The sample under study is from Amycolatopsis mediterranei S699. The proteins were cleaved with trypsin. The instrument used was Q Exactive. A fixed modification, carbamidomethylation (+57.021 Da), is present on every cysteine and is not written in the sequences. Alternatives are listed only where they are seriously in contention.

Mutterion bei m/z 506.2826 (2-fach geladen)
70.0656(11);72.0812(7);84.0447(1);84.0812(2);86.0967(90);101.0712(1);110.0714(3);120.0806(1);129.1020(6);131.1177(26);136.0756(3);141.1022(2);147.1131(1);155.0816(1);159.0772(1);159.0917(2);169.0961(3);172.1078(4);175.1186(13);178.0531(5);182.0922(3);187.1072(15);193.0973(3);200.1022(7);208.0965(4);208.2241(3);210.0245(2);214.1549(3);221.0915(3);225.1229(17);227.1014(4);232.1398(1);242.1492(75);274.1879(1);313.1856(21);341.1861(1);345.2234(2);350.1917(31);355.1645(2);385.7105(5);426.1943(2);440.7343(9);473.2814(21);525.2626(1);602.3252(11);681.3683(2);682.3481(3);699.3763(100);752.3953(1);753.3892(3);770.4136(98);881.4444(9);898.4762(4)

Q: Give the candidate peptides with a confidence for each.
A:
- IQAPEGAAVR: near certain

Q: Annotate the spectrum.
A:
y7	699.3763
y8	770.4136
immonium L/I	86.0967
b2	242.1492
y7 2+	350.1917
b3	313.1856
y5	473.2814
b2-NH3	225.1229
y1	175.1186
immonium P	70.0656
y6	602.3252
y9-NH3	881.4444
y9-H2O 2+	440.7343
immonium V	72.0812
int QA	200.1022
y8 2+	385.7105
int QA-CO	172.1078
y9	898.4762
int PE	227.1014
y8-NH3	753.3892
a2	214.1549
int AP	169.0961
y7-NH3	682.3481
int AP-CO	141.1022
int QAPE	426.1943
y7-H2O	681.3683
y3	345.2234
immonium Q	101.0712
y7-H2O 2+	341.1861
int PEGAAV	525.2626
immonium E-H2O	84.0447
y2	274.1879

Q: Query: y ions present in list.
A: y1, y2, y3, y5, y6, y7, y8 and y9.

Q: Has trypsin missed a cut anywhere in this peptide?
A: No.